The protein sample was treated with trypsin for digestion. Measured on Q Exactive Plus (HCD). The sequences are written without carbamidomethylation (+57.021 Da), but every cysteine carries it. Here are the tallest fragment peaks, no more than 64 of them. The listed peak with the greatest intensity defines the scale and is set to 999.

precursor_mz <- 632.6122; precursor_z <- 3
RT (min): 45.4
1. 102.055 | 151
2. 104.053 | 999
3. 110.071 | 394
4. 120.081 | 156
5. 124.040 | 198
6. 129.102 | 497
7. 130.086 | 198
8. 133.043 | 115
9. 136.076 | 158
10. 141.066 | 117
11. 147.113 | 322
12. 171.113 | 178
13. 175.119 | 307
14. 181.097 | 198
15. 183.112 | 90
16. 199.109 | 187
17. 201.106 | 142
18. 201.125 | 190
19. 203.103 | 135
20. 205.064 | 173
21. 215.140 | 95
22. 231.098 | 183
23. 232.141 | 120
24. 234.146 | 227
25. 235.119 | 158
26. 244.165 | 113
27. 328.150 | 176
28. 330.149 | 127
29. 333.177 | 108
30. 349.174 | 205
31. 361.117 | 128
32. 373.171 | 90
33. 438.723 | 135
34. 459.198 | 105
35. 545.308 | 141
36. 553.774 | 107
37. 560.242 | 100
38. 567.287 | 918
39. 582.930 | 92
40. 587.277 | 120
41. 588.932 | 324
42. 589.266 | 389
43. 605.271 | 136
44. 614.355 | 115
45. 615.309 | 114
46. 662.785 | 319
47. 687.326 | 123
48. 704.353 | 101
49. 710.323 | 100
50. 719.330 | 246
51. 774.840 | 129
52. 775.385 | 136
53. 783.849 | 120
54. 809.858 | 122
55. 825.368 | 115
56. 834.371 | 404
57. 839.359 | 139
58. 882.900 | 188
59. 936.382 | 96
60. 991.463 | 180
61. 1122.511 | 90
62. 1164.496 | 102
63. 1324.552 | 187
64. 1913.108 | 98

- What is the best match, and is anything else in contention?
  - MPTELDSMDTAHPHADK (confidence 0.99)

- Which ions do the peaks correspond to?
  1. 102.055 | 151 imm. E
2. 104.053 | 999 imm. M
3. 110.071 | 394 imm. H
4. 120.081 | 156 n/a
5. 124.040 | 198 n/a
6. 129.102 | 497 y1-H2O+
7. 130.086 | 198 y1-NH3+
8. 133.043 | 115 n/a
9. 136.076 | 158 n/a
10. 141.066 | 117 n/a
11. 147.113 | 322 y1+
12. 171.113 | 178 PT-CO internal
13. 175.119 | 307 n/a
14. 181.097 | 198 PT-H2O internal
15. 183.112 | 90 n/a
16. 199.109 | 187 PT internal
17. 201.106 | 142 a2+
18. 201.125 | 190 n/a
19. 203.103 | 135 TE-CO internal
20. 205.064 | 173 n/a
21. 215.140 | 95 n/a
22. 231.098 | 183 TE internal
23. 232.141 | 120 n/a
24. 234.146 | 227 n/a
25. 235.119 | 158 HP internal
26. 244.165 | 113 n/a
27. 328.150 | 176 PTE internal
28. 330.149 | 127 b3+
29. 333.177 | 108 y3+
30. 349.174 | 205 n/a
31. 361.117 | 128 n/a
32. 373.171 | 90 n/a
33. 438.723 | 135 y8++
34. 459.198 | 105 b4+
35. 545.308 | 141 n/a
36. 553.774 | 107 n/a
37. 560.242 | 100 n/a
38. 567.287 | 918 y5+
39. 582.930 | 92 n/a
40. 587.277 | 120 n/a
41. 588.932 | 324 y16+++
42. 589.266 | 389 y16+++ iso1
43. 605.271 | 136 y11++
44. 614.355 | 115 n/a
45. 615.309 | 114 n/a
46. 662.785 | 319 y12++
47. 687.326 | 123 y6-NH3+
48. 704.353 | 101 y6+
49. 710.323 | 100 y13-H2O++
50. 719.330 | 246 y13++
51. 774.840 | 129 y14-H2O++
52. 775.385 | 136 y7+
53. 783.849 | 120 y14++
54. 809.858 | 122 n/a
55. 825.368 | 115 y15-H2O++
56. 834.371 | 404 y15++
57. 839.359 | 139 n/a
58. 882.900 | 188 y16++
59. 936.382 | 96 n/a
60. 991.463 | 180 y9+
61. 1122.511 | 90 y10+
62. 1164.496 | 102 n/a
63. 1324.552 | 187 y12+
64. 1913.108 | 98 n/a